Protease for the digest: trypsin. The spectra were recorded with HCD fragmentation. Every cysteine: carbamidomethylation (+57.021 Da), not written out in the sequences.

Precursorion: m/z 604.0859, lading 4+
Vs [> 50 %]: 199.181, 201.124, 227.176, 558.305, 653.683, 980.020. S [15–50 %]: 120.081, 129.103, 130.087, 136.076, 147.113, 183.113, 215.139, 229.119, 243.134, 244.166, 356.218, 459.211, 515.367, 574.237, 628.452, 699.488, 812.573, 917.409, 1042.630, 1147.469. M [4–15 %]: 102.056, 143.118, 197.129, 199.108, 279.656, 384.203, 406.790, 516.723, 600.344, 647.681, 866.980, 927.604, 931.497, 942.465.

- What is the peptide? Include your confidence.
  LLEVPEGRTNFDN(+0.98)DIALVRLK
Posterior probability: 0.95
Other contenders: none

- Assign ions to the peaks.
  102.056 → Imm-E
120.081 → Imm-F
129.103 → y1-H2O
130.087 → y1-NH3
147.113 → y1
197.129 → internal-VP
199.181 → a2
201.124 → internal-EV-CO
215.139 → internal-LE-CO
227.176 → b2
229.119 → internal-EV
243.134 → internal-LE
356.218 → b3
406.790 → y7^2+
515.367 → y4
628.452 → y5
653.683 → y17^3+
699.488 → y6
812.573 → y7
866.980 → y15^2+
927.604 → y8
931.497 → y16^2+
980.020 → y17^2+
1042.630 → y9

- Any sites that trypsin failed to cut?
  2, C-terminal to R8 and R19.

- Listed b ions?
  b2 and b3.

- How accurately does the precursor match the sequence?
  The theoretical m/z is 604.0826, which gives an error of +5.5 ppm.